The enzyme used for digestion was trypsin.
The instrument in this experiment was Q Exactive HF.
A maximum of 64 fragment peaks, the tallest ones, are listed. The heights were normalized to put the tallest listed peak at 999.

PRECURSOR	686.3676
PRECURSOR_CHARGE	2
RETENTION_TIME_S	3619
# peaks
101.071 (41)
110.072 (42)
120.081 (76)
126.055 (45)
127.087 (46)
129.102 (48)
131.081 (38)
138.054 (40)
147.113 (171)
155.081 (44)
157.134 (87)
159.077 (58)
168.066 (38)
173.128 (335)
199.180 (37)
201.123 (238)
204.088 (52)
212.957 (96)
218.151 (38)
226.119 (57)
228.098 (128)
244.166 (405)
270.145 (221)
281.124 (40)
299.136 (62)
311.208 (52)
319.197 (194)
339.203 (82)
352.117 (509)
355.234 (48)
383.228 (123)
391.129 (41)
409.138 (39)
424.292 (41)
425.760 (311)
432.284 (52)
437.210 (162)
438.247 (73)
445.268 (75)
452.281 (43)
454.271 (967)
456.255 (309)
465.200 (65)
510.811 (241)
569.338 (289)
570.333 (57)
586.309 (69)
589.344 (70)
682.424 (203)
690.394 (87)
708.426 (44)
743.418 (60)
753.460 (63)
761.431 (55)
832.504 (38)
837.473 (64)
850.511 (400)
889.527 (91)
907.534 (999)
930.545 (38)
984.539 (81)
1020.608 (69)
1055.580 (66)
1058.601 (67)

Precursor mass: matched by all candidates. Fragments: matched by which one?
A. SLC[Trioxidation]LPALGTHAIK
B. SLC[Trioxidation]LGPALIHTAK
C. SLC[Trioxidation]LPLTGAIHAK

It's B: SLC[Trioxidation]LGPALIHTAK.

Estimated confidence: fairly confident
Peak annotations:
immonium H: 110.07
internal-GP-CO: 127.09
y1-H2O+: 129.10
y1+: 147.11
internal-GP: 155.08
a2+: 173.13
b2+: 201.12
y2+: 218.15
internal-GPA: 226.12
y3+: 319.20
internal-LGPA: 339.20
b3+: 352.12
y8++: 425.76
y4-H2O+: 438.25
y9-H2O++: 445.27
y9++: 454.27
y4+: 456.26
b4+: 465.20
y10++: 510.81
y5+: 569.34
y11++: 586.31
y6+: 682.42
y7+: 753.46
y8-H2O+: 832.50
y8+: 850.51
y9-H2O+: 889.53
y9+: 907.53